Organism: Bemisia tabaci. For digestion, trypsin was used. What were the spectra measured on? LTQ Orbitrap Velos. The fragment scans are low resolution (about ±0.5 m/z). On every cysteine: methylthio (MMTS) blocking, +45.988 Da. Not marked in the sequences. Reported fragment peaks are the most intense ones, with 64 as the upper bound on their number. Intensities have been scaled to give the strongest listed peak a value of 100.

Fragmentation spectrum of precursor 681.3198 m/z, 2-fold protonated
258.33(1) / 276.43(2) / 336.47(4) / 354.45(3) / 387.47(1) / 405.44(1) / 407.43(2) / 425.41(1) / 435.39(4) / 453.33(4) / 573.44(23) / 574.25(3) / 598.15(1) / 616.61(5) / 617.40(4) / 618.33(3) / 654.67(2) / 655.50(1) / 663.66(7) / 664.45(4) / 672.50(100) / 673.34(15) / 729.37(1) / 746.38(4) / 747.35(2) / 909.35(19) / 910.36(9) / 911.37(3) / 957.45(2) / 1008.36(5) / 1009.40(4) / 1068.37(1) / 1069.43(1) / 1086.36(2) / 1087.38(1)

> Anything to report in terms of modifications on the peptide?
The answer is no.

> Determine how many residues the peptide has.
The peptide has 11 residues.

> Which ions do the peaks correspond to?
b4-H2O = 435.39 | b4 = 453.33 | y9++ = 573.44 | p-H2O++ = 672.50 | y6 = 746.38 | y6 13C = 747.35 | y7 = 909.35 | y7 13C = 910.36 | b8 = 957.45 | y8 = 1008.36 | y8 13C = 1009.40

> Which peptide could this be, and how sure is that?
ESHVYQNVEEK (confident, 99%)

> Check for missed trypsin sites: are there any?
Missed cleavages: none.

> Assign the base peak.
m/z 672.50, ion p-H2O++, the whole peptide after loss of water.

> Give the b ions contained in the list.
b4 and b8.

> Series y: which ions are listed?
y6, y7, y8 and y9.